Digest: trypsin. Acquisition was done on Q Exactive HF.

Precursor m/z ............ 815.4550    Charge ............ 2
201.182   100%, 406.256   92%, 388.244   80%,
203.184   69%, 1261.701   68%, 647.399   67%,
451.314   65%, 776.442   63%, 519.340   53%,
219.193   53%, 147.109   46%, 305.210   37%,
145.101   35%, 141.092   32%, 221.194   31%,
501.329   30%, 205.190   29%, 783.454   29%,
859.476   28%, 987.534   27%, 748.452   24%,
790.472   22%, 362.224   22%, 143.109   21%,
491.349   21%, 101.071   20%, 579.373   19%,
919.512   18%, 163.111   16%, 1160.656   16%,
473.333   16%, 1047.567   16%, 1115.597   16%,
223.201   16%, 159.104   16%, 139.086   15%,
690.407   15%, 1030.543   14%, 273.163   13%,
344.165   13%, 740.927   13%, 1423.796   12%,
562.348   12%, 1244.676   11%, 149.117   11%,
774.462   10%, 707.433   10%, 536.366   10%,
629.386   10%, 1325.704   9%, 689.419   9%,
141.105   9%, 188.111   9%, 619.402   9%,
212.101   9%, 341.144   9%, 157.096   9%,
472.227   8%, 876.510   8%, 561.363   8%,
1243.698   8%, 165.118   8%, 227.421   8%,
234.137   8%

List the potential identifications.
  (+304.21)-TIQEM(+15.99)QQK(+304.21) (99%)

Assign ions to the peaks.
imm. Q = 101.071 | cleaved tag = 305.210 | b1 = 406.256 | y1 = 451.314 | a2 = 491.349 | b2-H2O = 501.329 | b2 = 519.340 | y2-H2O = 561.363 | y2-NH3 = 562.348 | y2 = 579.373 | a3 = 619.402 | b3-H2O = 629.386 | b3 = 647.399 | y3-H2O = 689.419 | y3-NH3 = 690.407 | y3 = 707.433 | b4 = 776.442 | p-CH4SO^2 = 783.454 | y4-CH4SO = 790.472 | b5-CH4SO = 859.476 | y5-CH4SO = 919.512 | b6-CH4SO = 987.534 | y6-CH4SO = 1047.567 | b7-CH4SO = 1115.597 | y7-CH4SO = 1160.656

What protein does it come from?
Actinin alpha 4 (A0A8C2RD35), residues 240 to 247 (shared; other genes: 3).